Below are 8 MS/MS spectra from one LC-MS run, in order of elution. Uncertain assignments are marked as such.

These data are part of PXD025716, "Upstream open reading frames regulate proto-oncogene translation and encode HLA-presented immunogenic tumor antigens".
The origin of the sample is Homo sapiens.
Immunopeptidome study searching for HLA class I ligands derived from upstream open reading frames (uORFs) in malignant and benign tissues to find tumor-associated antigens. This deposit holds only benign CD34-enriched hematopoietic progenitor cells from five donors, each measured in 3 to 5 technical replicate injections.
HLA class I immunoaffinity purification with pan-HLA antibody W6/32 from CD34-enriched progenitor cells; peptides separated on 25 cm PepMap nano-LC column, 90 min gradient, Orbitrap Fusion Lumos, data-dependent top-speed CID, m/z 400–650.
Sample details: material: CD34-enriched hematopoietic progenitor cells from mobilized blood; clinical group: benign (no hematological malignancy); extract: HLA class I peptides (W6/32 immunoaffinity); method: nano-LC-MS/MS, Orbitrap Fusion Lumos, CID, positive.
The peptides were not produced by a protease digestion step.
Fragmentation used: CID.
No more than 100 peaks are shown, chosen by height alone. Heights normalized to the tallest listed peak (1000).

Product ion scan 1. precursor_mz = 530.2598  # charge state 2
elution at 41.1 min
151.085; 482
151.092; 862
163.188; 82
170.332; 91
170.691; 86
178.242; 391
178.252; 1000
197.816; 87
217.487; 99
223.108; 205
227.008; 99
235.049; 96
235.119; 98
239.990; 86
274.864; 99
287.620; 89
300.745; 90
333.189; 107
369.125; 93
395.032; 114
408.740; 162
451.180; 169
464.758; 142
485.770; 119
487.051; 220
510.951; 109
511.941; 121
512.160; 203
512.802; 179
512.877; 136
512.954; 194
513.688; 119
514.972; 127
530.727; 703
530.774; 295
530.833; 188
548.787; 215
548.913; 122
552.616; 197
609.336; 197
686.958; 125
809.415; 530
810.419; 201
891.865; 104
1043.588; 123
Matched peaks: y3+ (333.189), y5+ (609.336), y7+ (809.415), b4+ (451.180), a2+ (223.108), y7+ M+1 (810.419)
What it could be:
  SYAEYIASR (probable, 90%)
Organism: Homo sapiens

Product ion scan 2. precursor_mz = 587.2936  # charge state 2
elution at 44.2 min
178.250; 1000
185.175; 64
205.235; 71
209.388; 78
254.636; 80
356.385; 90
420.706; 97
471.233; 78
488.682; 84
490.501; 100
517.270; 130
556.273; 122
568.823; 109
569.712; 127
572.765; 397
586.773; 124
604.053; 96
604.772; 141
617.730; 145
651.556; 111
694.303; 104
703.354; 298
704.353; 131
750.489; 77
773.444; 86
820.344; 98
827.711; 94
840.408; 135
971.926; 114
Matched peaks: y4+ (517.270), y5+ (703.354), y6+ (840.408), y6++ (420.706), b4+ (471.233), y5+ M+1 (704.353)
What it could be:
  GYLHWVNER (probable, 90%)
Organism: Homo sapiens

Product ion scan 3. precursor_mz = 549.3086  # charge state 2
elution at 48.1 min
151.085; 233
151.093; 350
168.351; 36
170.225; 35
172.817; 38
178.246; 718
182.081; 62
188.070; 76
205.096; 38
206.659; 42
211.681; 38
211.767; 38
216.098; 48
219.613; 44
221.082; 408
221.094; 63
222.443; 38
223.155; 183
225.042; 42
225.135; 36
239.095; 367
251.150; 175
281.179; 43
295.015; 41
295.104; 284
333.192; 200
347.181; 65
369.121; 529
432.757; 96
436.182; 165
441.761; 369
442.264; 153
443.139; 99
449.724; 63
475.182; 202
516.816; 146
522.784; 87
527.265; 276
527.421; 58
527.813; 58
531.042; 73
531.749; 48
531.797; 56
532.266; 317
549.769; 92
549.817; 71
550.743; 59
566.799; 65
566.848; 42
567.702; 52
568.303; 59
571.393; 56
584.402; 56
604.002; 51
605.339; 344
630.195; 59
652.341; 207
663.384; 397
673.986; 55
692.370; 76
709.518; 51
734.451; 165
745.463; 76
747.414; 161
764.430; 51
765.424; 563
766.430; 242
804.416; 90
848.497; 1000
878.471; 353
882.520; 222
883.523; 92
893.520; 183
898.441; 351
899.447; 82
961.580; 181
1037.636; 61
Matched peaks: y1+ (205.096), y2+ (333.192), y6+ (745.463), y7+ (882.520), y7++ (441.761), b2+ (216.098), b6+ (652.341), b7+ (765.424), b8+ (893.520), y7-H2O++ (432.757), b7-H2O+ (747.414), y7++ M+1 (442.264), b7+ M+1 (766.430), y7+ M+1 (883.523)
What it could be:
  SQHSLVIKW (secure, 98%)
Organism: Homo sapiens

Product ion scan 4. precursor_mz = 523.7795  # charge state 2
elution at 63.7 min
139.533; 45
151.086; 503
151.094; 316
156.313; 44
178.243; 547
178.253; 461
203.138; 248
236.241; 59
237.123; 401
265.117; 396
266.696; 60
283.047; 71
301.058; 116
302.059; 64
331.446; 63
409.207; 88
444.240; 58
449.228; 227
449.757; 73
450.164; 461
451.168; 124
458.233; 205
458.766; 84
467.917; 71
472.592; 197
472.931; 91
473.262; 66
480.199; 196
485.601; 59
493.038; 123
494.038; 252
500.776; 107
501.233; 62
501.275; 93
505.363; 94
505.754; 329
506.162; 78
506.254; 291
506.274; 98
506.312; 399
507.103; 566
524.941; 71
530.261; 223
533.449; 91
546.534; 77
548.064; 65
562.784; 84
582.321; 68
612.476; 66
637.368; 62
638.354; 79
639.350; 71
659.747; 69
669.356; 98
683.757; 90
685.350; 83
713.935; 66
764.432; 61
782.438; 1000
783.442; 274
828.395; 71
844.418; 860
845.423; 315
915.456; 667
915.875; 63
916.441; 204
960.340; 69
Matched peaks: y2+ (203.138), y5+ (582.321), y6+ (669.356), y7+ (782.438), b2+ (265.117), b7+ (844.418), b8+ (915.456), b8++ (458.233), y7-H2O+ (764.432), b8-H2O++ (449.228), a2+ (237.123), y7+ M+1 (783.442), b7+ M+1 (845.423)
What it could be:
  TYLSHLEAL (secure, 99%)
Organism: Homo sapiens

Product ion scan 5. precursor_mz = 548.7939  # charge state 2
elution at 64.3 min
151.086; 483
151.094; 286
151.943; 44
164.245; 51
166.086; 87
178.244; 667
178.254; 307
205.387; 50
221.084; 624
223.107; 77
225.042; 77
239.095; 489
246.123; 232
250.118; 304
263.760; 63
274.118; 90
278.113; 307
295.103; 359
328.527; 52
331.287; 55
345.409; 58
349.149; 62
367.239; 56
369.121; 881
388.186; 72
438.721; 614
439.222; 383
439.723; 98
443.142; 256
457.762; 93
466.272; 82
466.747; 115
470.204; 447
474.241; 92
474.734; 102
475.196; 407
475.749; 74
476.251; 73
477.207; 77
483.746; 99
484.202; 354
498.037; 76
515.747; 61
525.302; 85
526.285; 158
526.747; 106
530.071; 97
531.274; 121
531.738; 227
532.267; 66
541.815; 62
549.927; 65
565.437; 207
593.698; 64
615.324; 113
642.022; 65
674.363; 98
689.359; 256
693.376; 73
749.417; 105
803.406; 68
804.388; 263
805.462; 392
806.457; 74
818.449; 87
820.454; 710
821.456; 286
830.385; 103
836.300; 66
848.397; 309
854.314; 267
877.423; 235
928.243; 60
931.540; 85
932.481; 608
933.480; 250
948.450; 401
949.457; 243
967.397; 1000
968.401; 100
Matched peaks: b2+ (278.113), b3+ (349.149), b4+ (477.207), b6+ (689.359), b7+ (804.388), b8+ (932.481), b8++ (466.747), a2+ (250.118), b8+ M+1 (933.480)
What it could be:
  NYAQVLDKF-[-0.9840] (probable, 90%)
Organism: Homo sapiens

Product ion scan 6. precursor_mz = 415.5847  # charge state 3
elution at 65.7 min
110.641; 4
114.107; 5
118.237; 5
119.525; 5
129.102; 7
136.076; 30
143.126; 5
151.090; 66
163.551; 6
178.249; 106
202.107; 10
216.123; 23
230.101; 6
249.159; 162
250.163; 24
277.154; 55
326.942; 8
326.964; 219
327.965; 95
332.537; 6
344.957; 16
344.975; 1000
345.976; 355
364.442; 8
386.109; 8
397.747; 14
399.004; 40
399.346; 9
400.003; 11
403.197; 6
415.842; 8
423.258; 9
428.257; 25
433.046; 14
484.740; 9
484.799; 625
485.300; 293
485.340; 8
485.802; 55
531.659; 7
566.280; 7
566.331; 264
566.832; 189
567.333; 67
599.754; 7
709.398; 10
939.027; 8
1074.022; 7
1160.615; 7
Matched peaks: y3+ (423.258), y6++ (428.257), y7++ (484.799), y8++ (566.331), b2+ (277.154), b5+ (709.398), a2+ (249.159), immonium Y (136.076), a2+ M+1 (250.163), y7++ M+1 (485.300), y7++ M+2 (485.802), y8++ M+1 (566.832), y8++ M+2 (567.333)
What it could be:
  IYIRYLYKL (probable, 90%)
Organism: Homo sapiens

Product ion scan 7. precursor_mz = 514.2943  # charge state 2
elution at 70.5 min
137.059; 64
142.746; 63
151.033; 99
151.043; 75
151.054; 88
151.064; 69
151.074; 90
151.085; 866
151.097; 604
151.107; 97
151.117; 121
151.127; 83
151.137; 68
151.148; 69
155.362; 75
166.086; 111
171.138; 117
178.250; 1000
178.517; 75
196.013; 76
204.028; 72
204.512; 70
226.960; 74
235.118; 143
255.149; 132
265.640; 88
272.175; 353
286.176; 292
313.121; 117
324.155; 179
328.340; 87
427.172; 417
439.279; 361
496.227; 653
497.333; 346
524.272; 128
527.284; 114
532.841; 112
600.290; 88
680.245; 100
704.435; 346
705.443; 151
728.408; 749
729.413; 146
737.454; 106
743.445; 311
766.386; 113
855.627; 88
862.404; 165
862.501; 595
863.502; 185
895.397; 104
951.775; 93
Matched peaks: y1+ (166.086), y3+ (324.155), y5+ (524.272), b6+ (704.435), b8+ (862.501), b6+ M+1 (705.443), b8+ M+1 (863.502)
What it could be:
  KYLVSISAF (favoured, 80%)

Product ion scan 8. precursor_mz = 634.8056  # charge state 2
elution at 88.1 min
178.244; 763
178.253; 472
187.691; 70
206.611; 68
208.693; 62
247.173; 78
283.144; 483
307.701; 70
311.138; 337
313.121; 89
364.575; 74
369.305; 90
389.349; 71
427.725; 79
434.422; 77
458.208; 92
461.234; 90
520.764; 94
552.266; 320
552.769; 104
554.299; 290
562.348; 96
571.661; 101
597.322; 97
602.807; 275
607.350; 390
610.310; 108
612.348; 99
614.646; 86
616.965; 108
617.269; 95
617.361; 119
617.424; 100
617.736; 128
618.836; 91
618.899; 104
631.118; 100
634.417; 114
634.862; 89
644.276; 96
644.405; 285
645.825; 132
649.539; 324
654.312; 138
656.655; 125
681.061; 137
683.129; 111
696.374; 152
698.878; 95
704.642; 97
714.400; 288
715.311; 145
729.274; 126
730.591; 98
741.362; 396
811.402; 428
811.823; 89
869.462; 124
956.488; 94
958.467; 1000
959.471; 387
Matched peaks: y2+ (313.121), y4+ (554.299), y6+ (696.374), y7+ (811.402), y8+ (958.467), b2+ (311.138), b3+ (458.208), b5+ (644.276), b6+ (715.311), b8+ (956.488), b9++ (552.266), a2+ (283.144), prec-CH4SO++ (602.807), b9++ M+1 (552.769), y8+ M+1 (959.471)
What it could be:
  YFFDAAKLM[+15.9949]F (secure, 99%)
Organism: Homo sapiens